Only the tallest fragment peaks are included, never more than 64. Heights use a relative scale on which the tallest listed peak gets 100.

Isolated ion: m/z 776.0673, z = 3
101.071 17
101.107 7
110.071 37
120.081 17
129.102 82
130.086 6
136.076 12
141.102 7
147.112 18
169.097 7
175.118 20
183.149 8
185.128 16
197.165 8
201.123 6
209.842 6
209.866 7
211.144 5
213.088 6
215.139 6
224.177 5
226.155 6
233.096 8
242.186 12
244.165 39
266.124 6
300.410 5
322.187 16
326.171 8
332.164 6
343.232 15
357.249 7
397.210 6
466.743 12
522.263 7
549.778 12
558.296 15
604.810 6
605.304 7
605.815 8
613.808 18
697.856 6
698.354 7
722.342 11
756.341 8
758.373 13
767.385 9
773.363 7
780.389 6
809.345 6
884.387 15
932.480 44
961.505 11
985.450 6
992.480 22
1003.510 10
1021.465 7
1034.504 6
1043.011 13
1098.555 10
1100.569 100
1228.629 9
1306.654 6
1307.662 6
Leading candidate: no peptide assigned
Measured neutral mass: 2325.180 Da

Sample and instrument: Enzyme: trypsin. Analysis was carried out on Q Exactive HF.